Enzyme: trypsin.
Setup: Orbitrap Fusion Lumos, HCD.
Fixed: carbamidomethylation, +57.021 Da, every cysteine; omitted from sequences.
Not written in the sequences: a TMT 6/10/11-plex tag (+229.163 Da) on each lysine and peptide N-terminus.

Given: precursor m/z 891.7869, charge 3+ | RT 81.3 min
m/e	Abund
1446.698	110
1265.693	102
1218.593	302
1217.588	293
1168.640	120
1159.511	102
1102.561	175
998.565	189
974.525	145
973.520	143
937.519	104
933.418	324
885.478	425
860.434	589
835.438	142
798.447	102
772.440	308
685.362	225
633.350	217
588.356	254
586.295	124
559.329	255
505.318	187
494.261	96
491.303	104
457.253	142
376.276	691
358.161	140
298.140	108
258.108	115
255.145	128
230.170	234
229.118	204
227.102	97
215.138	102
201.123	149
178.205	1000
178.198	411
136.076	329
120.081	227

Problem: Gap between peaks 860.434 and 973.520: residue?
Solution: The spacing of 113.086 matches leucine or isoleucine (L/I), whose residue mass is 113.084.

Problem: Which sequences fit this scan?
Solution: SIEWDLEDLDETISIVEANPR (high)

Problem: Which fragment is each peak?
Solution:
860.434 b5
885.478 y8
1218.593 b8 iso1
1217.588 b8
559.329 b3
230.170 tag ion
685.362 y6
998.565 y9
1102.561 b7
974.525 b6 iso1
973.520 b6
457.253 y4
358.161 int. DLE
255.145 y2-NH3
586.295 y5
798.447 y7

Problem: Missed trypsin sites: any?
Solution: The peptide contains none.